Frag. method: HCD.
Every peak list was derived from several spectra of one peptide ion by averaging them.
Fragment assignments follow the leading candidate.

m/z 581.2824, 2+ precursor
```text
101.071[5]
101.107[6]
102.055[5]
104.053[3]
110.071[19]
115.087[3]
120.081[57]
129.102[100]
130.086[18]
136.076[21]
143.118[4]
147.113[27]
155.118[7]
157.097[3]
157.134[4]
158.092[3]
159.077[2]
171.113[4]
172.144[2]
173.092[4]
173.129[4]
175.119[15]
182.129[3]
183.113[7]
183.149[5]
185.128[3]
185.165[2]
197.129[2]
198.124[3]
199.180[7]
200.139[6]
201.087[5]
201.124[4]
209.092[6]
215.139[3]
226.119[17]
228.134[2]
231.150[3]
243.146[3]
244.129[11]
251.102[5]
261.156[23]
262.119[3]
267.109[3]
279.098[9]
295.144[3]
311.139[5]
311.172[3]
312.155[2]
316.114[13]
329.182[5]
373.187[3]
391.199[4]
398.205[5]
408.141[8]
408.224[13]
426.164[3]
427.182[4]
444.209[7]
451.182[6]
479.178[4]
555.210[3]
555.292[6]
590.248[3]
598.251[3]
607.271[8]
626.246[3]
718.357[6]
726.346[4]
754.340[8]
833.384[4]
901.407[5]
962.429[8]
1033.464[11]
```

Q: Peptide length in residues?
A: Its length is 9 residues.

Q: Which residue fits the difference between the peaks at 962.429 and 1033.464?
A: The spacing comes out at 71.035. That corresponds to alanine (A), residue mass 71.037.

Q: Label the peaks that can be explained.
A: 147.113 is y(1) | 261.156 is y(2) | 408.224 is y(3) | 555.292 is y(4) | 718.357 is y(5) | 833.384 is y(6) | 962.429 is y(7) | 1033.464 is y(8) | 200.139 is b(2) | 329.182 is b(3) | 444.209 is b(4) | 607.271 is b(5) | 754.340 is b(6) | 901.407 is b(7) | 129.102 is y(1)-H2O | 130.086 is y(1)-NH3 | 243.146 is y(2)-H2O | 244.129 is y(2)-NH3 | 391.199 is y(3)-NH3 | 182.129 is b(2)-H2O | 183.113 is b(2)-NH3 | 311.172 is b(3)-H2O | 312.155 is b(3)-NH3 | 427.182 is b(4)-NH3 | 590.248 is b(5)-NH3 | 101.107 is a(1) | 172.144 is a(2) | 726.346 is a(6) | 173.092 is internal-AE-CO | 201.087 is internal-AE | 251.102 is internal-DY-CO | 262.119 is internal-FN | 279.098 is internal-DY | 295.144 is internal-FF | 311.139 is internal-YF | 316.114 is internal-AED | 408.141 is internal-EDY | 426.164 is internal-DYF | 479.178 is internal-AEDY | 555.210 is internal-EDYF | 102.055 is imm(E) | 120.081 is imm(F) | 136.076 is imm(Y)

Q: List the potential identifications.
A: {"KAEDYFFNK": 0.99}